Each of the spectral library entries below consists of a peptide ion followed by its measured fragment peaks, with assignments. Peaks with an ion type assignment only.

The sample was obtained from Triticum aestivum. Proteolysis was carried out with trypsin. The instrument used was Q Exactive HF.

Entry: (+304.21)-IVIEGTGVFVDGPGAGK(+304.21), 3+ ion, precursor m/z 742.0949
155.081 : 26 int GP
305.208 : 29 tag ion
367.226 : 62 y5++
418.291 : 75 b1
451.313 : 42 y1
508.334 : 92 y2
517.359 : 100 b2
579.367 : 17 y3
630.443 : 61 b3
636.392 : 42 y4
733.442 : 52 y5
759.486 : 47 b4
790.467 : 60 y6
905.488 : 42 y7
917.560 : 19 b6
956.563 : 27 b7-H2O
974.575 : 83 b7
1073.642 : 70 b8
1220.711 : 20 b9
Confidence in the match: 0.99

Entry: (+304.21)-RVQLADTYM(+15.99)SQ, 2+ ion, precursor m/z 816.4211
130.049 : 28 y1-NH3
136.075 : 68 imm(Y)
147.076 : 43 y1
217.081 : 26 y2-NH3
234.108 : 59 y2
235.074 : 15 int M(+15.99)S
363.131 : 12 y3-H2O
381.142 : 17 y3
461.306 : 15 b1
494.294 : 98 b6++
535.814 : 33 b7-H2O++
544.820 : 71 b7++
617.343 : 18 b8-H2O++
626.350 : 35 b8++
671.408 : 11 b3-NH3
688.436 : 16 b3
699.868 : 27 b9++
784.418 : 23 precursor-CH4SO++
801.517 : 17 b4
872.553 : 23 b5
970.557 : 14 b6-NH3
987.582 : 100 b6
1070.624 : 32 b7-H2O
1071.614 : 15 b7-NH3
1088.638 : 38 b7
1223.702 : 46 a8
1251.687 : 30 b8
1334.725 : 14 b9-CH4SO
Confidence in the match: 0.99

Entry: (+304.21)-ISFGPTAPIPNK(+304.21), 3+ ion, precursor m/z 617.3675
212.102 : 8 int PN
331.707 : 48 y3++
418.290 : 46 b1
451.311 : 32 y1
487.312 : 13 b2-H2O
505.322 : 21 b2
548.324 : 9 y2-NH3
565.355 : 28 y2
634.379 : 14 b3-H2O
652.390 : 22 b3
662.407 : 100 y3
709.411 : 44 b4
872.542 : 13 y5
889.500 : 25 b6-H2O
907.511 : 16 b6
950.553 : 10 a7
960.538 : 9 b7-H2O
978.548 : 38 b7
Confidence in the match: 0.99

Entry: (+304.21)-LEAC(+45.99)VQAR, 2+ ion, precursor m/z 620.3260
101.071 : 14 imm(Q)
158.092 : 26 y1-NH3
175.119 : 88 y1
246.156 : 13 y2
418.293 : 51 b1
547.333 : 25 b2
618.372 : 29 b3
622.279 : 20 y5
693.316 : 74 y6
767.368 : 30 b4
822.358 : 100 y7
Confidence in the match: 0.99